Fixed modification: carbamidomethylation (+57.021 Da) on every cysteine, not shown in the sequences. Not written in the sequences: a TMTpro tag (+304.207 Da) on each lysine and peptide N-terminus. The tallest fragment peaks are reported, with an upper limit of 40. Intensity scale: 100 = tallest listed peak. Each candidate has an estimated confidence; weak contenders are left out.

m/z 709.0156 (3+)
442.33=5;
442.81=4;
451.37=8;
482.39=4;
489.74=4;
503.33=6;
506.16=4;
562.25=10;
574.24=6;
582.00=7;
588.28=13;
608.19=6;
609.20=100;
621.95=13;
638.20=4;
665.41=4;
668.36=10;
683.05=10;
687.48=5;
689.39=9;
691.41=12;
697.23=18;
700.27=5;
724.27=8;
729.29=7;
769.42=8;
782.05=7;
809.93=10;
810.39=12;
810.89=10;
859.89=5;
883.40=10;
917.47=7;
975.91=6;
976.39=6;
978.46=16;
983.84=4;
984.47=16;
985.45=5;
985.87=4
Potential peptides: {"VVADCEYTNTGEGLHR": "99%"}
Mods: only the fixed ones
Chemical formula: C83[13C]7H142N24[15N]2O31S
Calculated monoisotopic mass: 2124.0231 Da
Intensity explained: 29%
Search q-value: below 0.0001
Protein: Aminopeptidase N (KY5_2782, A0A291Q7N3)
Organism: Streptomyces formicae
Residues the ladder does not order: V1-V2, A3-D4, C5-E6, G11-E12, G13-H15
Assignments: b6+ at 978.46, y9+ at 984.47, b8++ at 621.95, y8+ at 883.40, y6+ at 668.36, b4+ at 689.39, y7+ at 769.42, b10++ at 729.29, b15++ at 975.91, b2+ at 503.33, y9+ isotope at 985.45, y8++ at 442.33, y4+ at 482.39

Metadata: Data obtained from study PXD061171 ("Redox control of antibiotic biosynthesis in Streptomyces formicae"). Sample organism: Streptomyces formicae. Conditions of this sample: material: whole-cell biomass; medium: SFM agar; time: 5 days growth. Cleavage enzyme: trypsin. Acquisition: CID on Orbitrap Eclipse. Fragment m/z values are accurate only to about 0.5.